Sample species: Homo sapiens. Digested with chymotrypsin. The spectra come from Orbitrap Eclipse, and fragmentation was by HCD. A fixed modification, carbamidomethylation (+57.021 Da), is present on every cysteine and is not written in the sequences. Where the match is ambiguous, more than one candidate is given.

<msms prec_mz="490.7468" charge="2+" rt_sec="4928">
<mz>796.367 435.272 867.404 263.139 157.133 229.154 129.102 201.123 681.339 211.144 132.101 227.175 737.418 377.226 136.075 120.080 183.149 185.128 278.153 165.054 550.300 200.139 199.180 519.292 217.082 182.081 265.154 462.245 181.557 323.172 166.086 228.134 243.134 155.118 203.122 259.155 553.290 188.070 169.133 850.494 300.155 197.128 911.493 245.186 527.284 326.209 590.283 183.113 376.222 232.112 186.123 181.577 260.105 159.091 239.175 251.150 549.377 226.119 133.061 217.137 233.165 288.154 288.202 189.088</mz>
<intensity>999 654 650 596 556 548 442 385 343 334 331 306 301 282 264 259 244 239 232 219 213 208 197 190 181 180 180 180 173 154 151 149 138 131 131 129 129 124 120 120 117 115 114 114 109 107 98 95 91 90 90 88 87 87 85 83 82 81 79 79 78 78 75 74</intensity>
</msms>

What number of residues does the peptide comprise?
Residue count: 8.

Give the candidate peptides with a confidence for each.
1. LADMDLRF	0.98

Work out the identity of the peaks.
y6 at 796.367 | y3 at 435.272 | y7 at 867.404 | a2 at 157.133 | y5 at 681.339 | F immonium at 120.080 | b2 at 185.128 | y4 at 550.300 | y1 at 166.086 | b3 at 300.155

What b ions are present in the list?
b2 and b3.

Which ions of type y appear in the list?
y1, y3, y4, y5, y6 and y7.

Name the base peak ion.
m/z 796.367 represents y6, namely the last 6 residues (DMDLRF), charge 1+.

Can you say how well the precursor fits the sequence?
From the calculated m/z, 490.7471, an error of -0.7 ppm follows.